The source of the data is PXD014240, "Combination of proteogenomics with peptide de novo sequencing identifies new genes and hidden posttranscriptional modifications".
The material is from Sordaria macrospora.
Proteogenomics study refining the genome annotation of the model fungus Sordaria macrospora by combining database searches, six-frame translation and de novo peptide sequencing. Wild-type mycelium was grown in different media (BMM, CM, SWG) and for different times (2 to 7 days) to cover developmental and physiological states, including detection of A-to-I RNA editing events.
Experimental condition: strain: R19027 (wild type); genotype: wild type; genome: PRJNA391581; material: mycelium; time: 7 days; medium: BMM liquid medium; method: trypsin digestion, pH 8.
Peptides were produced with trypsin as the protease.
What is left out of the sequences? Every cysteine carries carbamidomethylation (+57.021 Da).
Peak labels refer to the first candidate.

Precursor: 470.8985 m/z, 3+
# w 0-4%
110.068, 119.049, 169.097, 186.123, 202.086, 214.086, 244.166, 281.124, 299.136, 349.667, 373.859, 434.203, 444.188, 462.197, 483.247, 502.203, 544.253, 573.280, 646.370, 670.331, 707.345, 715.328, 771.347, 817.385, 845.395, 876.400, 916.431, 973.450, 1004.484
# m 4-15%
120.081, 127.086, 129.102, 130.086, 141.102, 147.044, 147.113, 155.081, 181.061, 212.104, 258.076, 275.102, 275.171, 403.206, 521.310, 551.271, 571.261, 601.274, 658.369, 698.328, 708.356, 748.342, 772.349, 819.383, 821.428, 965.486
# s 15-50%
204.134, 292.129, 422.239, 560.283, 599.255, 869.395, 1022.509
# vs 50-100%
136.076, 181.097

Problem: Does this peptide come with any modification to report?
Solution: No modification to report.

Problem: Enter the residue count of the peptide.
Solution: Residues: 13.

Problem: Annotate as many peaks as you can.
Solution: 147.113 y1+ | 204.134 y2+ | 275.171 y3+ | 422.239 y4+ | 521.310 y5+ | 658.369 y6+ | 821.428 y7+ | 965.486 y9+ | 483.247 y9++ | 1022.509 y10+ | 560.283 y11++ | 373.859 y11+++ | 292.129 b2+ | 129.102 y1-H2O+ | 130.086 y1-NH3+ | 186.123 y2-H2O+ | 1004.484 y10-H2O+ | 551.271 y11-H2O++ | 275.102 b2-NH3+ | 127.086 internal PG-CO | 155.081 internal PG | 212.104 internal PGG | 299.136 internal PGGS | 462.197 internal PGGSY | 599.255 internal PGGSYH | 120.081 immonium F | 136.076 immonium Y

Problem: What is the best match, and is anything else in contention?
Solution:
1. YQPGGSYHVFAGK	very strong, 99%